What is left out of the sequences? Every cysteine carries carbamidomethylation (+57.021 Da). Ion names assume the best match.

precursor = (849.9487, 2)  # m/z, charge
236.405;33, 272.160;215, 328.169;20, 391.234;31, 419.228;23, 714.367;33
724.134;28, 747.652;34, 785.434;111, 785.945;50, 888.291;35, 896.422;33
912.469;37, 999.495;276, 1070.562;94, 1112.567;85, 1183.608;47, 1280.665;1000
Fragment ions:
272.160,b3
391.234,a4
419.228,b4
714.367,y13^2
912.469,y8
999.495,y9
1112.567,y10
1183.608,y11
1280.665,y12
Potential peptides:
1) SIAFPAISTGVYGYPR (prob. 90%)
Molecular formula: C80H119N19O22; Calculated mass: 1697.8777 Da; Error: +3.0 ppm; Cleavages seen: 6 of 15; Order not shown by the fragments: S1-A3, T9-R16

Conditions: The sample material stems from Salmonella enterica subsp. enterica serovar Typhimurium str. 14028S. The sample: strain: 14028s (NCTC 12023); genotype: wild type; material: whole cell lysate; treatment: growth temperature 20 °C; medium: LB medium. Peptides were generated by digestion with trypsin. Instrument used: Q Exactive.